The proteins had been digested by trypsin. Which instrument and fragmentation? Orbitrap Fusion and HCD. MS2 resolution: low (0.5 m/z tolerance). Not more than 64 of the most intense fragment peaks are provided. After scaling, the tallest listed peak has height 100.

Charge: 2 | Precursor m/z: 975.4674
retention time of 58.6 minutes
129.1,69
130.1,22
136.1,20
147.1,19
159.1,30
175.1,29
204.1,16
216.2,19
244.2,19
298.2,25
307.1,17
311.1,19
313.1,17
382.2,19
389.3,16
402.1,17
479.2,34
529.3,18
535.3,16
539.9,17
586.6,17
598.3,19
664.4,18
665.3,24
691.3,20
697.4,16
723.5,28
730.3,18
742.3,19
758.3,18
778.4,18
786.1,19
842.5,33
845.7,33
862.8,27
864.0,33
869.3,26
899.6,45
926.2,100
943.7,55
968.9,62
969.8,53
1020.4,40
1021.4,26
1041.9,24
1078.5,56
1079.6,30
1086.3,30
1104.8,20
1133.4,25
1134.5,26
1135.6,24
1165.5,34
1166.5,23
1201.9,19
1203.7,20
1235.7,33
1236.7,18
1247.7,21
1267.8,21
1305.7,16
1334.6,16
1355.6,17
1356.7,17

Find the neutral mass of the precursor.
Using (m/z − 1.00728) × 2, the mass is 1948.920 Da.

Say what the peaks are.
y1 147.1, y2 204.1, y3 307.1, y5 479.2, y7 665.3, y8 778.4, y12 1235.7, y13 1334.6, y18++ 926.2, b3 311.1, b4 382.2, b5 529.3, y1-H2O 129.1, b6-H2O 598.3, b7-H2O 697.4, b13-NH3 1355.6, y12 isotope 1236.7, b13-NH3 isotope 1356.7

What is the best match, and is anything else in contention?
VPNAM[Oxidation]SVNDEVLSVTACGK
Probability: 0.99

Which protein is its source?
Murinoglobulin-1 (Mug1, P28665), residues 235 to 253.

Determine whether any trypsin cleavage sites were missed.
None were missed.

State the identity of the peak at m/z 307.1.
The peak at m/z 307.1 is assigned to y3, which represents the last 3 residues (CGK), charge 1+.